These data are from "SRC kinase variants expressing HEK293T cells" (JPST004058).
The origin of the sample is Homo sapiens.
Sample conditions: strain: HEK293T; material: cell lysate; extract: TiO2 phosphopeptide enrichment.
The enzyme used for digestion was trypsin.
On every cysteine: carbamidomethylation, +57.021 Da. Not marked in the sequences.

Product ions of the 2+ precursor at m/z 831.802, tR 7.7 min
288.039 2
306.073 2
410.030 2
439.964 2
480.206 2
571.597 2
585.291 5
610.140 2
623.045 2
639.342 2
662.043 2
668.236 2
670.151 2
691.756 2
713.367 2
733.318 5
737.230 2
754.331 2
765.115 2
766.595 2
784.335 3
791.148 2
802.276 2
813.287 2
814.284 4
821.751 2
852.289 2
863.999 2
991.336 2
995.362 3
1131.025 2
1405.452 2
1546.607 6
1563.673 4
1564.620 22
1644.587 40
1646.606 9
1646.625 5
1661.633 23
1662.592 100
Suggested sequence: EKNS(+79.97)ES(+79.97)DQSTYSK (75%)
Observed mass: 1661.589 Da
Assignments:
y5	585.291
b5	668.236
b7-98	852.289
y8	995.362
y11	1405.452
precursor	1662.592